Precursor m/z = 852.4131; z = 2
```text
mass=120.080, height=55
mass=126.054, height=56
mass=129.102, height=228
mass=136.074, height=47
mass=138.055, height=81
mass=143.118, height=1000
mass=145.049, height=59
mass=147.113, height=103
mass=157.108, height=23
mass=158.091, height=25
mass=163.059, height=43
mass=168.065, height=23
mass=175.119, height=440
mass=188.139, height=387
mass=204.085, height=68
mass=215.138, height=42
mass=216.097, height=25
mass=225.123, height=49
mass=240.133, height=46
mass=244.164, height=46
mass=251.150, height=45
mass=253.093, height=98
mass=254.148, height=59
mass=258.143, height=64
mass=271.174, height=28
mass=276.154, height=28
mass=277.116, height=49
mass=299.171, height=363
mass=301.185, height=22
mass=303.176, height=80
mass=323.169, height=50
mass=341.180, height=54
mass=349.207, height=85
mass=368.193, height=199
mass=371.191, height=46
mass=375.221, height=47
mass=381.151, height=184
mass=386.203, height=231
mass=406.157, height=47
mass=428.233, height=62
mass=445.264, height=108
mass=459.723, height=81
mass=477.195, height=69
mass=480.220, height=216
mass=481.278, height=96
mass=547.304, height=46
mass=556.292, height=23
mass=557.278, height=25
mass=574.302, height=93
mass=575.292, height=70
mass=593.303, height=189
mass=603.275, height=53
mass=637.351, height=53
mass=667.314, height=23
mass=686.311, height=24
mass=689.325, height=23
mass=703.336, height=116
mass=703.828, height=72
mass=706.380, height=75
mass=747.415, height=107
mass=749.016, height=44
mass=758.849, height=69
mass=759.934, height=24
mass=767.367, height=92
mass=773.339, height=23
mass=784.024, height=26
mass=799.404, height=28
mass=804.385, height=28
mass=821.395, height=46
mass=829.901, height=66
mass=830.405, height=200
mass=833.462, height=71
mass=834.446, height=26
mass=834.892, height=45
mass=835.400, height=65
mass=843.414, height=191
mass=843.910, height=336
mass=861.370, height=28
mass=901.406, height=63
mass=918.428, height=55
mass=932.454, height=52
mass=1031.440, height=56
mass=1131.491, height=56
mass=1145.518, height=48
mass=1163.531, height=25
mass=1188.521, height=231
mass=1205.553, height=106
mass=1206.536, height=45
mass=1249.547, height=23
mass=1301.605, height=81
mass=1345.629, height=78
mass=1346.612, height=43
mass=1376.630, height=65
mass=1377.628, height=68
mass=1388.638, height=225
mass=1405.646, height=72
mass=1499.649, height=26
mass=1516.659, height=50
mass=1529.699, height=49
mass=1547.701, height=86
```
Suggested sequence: [+57.0215]-LQSIGTENTEENRR
Confidence: 90%
PTMs: carbamidomethylation on the N-terminus
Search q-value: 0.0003
Protein: Fructose-bisphosphate aldolase A (ALDOA, P04075)
Position in protein: 44-57
Species: Homo sapiens
Stretches of unproven order: G5-E7, N12-R13
Ion assignments: 143.118 is a1 | 157.108 is y1-H2O | 158.091 is y1-NH3 | 175.119 is y1 | 216.097 is int QS | 240.133 is int SIG-H2O | 258.143 is int SIG | 271.174 is a2 | 299.171 is b2 | 368.193 is b3-H2O | 386.203 is b3 | 428.233 is y3-NH3 | 445.264 is y3 | 459.723 is y7^2+ | 481.278 is b4-H2O | 556.292 is y4-H2O | 557.278 is y4-NH3 | 574.302 is y4 | 603.275 is y10^2+ | 686.311 is y5-NH3 | 703.336 is y5 | 758.849 is y13-NH3^2+ | 767.367 is y13^2+ | 804.385 is y6 | 843.414 is precursor-H2O^2+ | 843.910 is precursor-NH3^2+ | 901.406 is y7-NH3 | 918.428 is y7 | 1131.491 is y9-NH3 | 1188.521 is y10-NH3 | 1205.553 is y10 | 1301.605 is y11-NH3 | 1388.638 is y12-NH3 | 1405.646 is y12 | 1529.699 is b13

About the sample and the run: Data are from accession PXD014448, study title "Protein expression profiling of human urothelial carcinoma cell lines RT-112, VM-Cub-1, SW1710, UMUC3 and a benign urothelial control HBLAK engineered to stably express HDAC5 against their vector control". Species of origin: Homo sapiens. Protease for the digest: trypsin. These are HCD spectra acquired on Q Exactive.